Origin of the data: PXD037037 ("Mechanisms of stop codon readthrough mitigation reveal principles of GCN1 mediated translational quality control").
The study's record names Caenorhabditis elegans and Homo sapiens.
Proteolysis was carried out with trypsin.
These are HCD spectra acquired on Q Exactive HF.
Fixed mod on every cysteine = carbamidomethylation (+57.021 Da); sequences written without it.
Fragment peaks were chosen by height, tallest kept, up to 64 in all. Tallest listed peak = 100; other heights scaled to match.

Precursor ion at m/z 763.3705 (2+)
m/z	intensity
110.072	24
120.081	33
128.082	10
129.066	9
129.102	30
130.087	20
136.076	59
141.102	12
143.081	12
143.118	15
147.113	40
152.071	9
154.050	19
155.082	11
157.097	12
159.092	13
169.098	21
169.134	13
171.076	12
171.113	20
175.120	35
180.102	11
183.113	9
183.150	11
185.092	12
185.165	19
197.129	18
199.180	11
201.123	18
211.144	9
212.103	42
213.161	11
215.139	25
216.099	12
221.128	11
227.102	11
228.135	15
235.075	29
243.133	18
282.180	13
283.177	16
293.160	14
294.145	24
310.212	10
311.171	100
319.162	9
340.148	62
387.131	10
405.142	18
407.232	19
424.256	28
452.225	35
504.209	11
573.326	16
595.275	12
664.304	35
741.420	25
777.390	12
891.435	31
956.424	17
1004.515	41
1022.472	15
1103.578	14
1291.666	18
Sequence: SM[Oxidation]STVINLPDGGYR
Certainty: 99%
Formula: C64H104N18O23S | Error: +1.4 ppm | Explained intensity: 26% | Cleavages seen: 8 of 13 | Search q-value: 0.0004 | Protein match: Calcium-transporting ATPase (mca-3, O76832) | Residues: 541-554 | Order taken from the database: S1-M2, S3-T4, P9-D10, G11-Y13
Interpreted peaks: y1 at 175.12, y4 at 452.23, y6 at 664.30, y7 at 777.39, y8 at 891.44, y9 at 1004.52, y10 at 1103.58, y12 at 1291.67, b2 at 235.08, b2-CH4SO at 171.08, b4-H2O at 405.14, b5-H2O at 504.21, immonium Y at 136.08